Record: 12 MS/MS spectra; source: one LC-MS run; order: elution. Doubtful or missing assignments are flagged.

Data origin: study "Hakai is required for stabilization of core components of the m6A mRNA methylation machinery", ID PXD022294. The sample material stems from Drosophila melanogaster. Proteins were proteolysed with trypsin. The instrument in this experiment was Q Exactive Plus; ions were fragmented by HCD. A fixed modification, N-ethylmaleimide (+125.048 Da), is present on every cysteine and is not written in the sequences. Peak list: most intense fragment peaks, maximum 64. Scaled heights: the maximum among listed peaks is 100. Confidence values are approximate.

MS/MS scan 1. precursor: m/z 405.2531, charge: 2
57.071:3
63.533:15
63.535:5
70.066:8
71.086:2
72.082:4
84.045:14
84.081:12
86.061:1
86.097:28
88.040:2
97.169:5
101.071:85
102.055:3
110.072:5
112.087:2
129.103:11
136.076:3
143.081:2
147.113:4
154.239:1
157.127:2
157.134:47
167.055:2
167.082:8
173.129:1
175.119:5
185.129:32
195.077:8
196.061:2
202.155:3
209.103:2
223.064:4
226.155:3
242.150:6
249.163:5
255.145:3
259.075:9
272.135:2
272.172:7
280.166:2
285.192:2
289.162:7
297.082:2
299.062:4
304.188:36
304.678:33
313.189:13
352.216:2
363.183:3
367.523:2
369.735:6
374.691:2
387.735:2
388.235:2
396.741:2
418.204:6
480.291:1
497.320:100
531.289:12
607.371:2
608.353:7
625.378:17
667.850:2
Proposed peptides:
1. ALQPKPR [65%]
2. none of these [35%]
Fragment annotation: y1 175.12, y2 272.17, y4 497.32, y4^2 249.16, y5 625.38, y6^2 369.74, b2 185.13, b3 313.19, y2-NH3 255.15, y4-NH3 480.29, y5-NH3 608.35, y5-NH3^2 304.68, a2 157.13, a3 285.19, precursor-NH3^2 396.74, int PK 226.16, int LQ 242.15, imm P 70.07, imm Q-NH3 84.05, imm K-NH3 84.08, imm L/I 86.10, imm Q 101.07, imm R-NH3 112.09

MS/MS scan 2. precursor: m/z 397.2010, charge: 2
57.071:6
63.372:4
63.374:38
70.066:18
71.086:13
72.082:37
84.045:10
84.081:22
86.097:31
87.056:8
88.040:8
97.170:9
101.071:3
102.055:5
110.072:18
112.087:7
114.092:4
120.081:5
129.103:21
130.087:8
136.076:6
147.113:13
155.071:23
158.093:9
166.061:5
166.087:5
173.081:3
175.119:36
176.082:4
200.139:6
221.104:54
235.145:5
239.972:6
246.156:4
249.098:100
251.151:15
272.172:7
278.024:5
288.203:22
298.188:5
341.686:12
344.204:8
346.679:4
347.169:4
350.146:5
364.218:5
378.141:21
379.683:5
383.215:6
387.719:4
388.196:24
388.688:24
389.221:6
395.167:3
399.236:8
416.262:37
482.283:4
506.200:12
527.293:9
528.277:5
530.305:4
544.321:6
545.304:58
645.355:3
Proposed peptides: unknown

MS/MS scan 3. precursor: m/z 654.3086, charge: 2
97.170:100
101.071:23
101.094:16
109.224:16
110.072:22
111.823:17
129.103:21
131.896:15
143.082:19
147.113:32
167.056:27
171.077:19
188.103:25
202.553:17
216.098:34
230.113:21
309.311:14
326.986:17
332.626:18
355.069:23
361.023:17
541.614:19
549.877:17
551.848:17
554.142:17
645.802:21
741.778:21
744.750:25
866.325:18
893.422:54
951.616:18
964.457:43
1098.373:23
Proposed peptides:
1. NTQASDSSEQLK [85%]
2. none of these [15%]
Protein: Golgin-245 (Golgin245, Q9W1R3)
Position in protein: 425-436
Fragment annotation: y1 147.11, y8 893.42, y9 964.46, b2 216.10, y1-H2O 129.10, a2 188.10, precursor-NH3^2 645.80, imm Q 101.07

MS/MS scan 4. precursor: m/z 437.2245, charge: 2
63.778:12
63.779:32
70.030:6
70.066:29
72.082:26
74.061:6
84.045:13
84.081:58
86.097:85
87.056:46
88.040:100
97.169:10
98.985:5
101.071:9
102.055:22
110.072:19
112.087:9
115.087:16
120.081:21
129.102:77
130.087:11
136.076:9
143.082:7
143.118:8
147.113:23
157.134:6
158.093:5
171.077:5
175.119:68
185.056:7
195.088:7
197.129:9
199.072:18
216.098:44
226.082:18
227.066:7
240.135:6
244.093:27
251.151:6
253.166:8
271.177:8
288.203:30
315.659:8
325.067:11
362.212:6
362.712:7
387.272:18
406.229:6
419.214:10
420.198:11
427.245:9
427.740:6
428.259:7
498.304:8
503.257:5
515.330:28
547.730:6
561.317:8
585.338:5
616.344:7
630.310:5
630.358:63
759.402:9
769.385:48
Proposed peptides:
1. NEDQVLR [98%]
Protein: Trithorax group protein osa (osa, Q8IN94)
Position in protein: 2377-2383
Fragment annotation: y1 175.12, y2 288.20, y3 387.27, y4 515.33, y5 630.36, y6 759.40, b2 244.09, y1-NH3 158.09, y2-NH3 271.18, y4-NH3 498.30, b2-H2O 226.08, b2-NH3 227.07, a1 87.06, a2 216.10, imm V 72.08, imm E-H2O 84.05, imm L/I 86.10, imm D 88.04, imm Q 101.07, imm E 102.06, imm R-NH3 112.09

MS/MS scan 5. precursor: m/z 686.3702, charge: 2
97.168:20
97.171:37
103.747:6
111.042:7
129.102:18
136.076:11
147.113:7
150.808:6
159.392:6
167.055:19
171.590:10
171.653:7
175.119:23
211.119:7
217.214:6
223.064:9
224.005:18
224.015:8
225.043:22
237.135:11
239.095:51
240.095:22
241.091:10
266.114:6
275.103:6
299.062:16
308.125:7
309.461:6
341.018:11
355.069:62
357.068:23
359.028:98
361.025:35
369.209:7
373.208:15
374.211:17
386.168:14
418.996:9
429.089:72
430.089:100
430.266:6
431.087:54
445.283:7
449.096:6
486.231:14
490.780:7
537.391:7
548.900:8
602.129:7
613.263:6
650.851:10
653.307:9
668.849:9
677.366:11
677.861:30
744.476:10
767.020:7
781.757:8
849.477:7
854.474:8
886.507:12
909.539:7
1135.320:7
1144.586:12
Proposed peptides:
1. AREELAAIQSQR [75%]
2. none of these [25%]
Fragment annotation: y1 175.12, y8 886.51, y10 1144.59, y11^2 650.85, b4 486.23, b8 854.47, b2-NH3 211.12, precursor-H2O^2 677.37, precursor-NH3^2 677.86

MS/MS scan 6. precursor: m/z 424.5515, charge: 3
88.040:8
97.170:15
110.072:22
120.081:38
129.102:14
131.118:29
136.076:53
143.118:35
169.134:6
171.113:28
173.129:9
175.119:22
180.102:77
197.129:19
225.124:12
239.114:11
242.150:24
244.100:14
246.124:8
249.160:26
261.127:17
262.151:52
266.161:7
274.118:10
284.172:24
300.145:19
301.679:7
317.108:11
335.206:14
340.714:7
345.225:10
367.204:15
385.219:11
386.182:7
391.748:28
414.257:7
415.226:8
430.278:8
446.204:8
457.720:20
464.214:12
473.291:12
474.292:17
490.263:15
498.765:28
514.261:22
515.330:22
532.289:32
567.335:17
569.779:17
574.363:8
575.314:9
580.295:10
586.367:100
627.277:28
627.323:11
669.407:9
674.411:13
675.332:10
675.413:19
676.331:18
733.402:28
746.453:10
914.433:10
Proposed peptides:
1. DGKYYIFTHK [90%]
Protein: Transmembrane 9 superfamily member (TM9SF3, Q9VRN1)
Position in protein: 153-162
Fragment annotation: y2 284.17, y3 385.22, y4 532.29, y8^3 367.20, b4 464.21, b5 627.28, y1-H2O 129.10, y2-H2O 266.16, b4-H2O 446.20, a1 88.04, int FTH 386.18, imm H 110.07, imm F 120.08, imm Y 136.08
Likely co-fragmented peptide: IM(ox)AGLGIR/2 at m/z 423.75, with y1 175.12, b2 261.13, y3 345.23, y5 515.33, y6 586.37, y7 733.40

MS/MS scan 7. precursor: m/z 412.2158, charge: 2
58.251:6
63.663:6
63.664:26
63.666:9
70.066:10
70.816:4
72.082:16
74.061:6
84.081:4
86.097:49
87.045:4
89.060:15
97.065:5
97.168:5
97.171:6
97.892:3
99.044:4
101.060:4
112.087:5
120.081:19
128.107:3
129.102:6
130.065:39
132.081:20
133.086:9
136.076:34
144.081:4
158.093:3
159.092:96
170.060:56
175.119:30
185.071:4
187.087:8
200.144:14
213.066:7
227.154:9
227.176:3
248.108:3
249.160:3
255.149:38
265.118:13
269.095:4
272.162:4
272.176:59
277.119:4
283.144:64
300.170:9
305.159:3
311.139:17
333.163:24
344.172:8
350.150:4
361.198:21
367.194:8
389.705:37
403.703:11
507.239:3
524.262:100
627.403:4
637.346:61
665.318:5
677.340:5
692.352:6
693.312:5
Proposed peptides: unidentified

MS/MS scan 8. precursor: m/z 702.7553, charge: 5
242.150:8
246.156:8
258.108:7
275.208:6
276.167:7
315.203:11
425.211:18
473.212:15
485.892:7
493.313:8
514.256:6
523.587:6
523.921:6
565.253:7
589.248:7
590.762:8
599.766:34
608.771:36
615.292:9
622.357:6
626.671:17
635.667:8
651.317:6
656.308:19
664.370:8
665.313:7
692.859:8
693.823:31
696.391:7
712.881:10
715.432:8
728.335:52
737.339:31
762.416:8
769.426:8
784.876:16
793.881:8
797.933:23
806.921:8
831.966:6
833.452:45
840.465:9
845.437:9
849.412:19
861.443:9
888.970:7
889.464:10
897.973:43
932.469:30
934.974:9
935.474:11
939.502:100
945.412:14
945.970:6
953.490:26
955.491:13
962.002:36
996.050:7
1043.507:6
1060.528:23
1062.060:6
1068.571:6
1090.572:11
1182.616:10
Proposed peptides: unassigned

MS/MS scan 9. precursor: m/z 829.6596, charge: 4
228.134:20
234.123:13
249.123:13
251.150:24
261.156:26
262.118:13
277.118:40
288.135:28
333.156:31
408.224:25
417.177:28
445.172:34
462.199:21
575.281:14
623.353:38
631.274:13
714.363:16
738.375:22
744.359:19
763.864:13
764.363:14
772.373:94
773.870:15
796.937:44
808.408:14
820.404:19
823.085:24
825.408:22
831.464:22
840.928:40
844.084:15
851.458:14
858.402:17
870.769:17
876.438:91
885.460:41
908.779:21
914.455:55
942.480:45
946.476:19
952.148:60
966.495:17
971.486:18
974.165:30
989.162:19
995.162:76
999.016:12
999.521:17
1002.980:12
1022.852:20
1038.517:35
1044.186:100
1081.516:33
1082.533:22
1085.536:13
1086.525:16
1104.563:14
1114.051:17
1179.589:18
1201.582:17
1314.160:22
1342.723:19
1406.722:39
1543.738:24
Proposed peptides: unknown

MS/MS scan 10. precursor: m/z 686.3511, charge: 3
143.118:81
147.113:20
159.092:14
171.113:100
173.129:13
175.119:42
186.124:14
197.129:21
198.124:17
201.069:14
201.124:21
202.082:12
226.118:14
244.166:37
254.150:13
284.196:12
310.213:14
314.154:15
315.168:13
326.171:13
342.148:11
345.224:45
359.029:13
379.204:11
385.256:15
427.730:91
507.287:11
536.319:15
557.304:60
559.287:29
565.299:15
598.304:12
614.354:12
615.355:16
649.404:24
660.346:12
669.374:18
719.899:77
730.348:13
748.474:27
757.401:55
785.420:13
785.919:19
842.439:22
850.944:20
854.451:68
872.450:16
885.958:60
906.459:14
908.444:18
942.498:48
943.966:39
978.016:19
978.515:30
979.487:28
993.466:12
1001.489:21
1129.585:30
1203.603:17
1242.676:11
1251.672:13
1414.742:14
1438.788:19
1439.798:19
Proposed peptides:
1. STYWEKPTPLPPGWEIR [70%]
2. none of these [30%]
Fragment annotation: y1 175.12, y5 660.35, y6 757.40, y6^2 379.20, y7 854.45, y7^2 427.73, b8 993.47, b10 1203.60, imm W 159.09

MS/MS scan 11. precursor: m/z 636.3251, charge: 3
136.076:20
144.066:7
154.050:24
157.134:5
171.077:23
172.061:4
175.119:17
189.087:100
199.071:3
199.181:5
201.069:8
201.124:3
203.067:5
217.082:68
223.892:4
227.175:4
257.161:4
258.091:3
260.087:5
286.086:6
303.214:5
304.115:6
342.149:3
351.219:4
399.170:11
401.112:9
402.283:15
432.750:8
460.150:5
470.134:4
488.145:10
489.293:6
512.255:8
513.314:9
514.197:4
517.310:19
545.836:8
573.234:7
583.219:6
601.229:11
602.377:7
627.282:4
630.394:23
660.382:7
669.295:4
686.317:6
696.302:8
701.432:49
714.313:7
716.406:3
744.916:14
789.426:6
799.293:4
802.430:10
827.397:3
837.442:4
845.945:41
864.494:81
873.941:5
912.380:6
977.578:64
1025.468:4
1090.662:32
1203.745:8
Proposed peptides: none found

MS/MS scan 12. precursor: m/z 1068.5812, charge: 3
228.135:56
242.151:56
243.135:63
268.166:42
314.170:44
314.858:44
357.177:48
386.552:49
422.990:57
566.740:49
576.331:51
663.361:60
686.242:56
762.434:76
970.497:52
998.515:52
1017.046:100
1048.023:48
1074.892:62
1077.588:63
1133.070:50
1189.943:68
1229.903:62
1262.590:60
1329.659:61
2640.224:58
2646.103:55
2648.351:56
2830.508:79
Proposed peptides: unassigned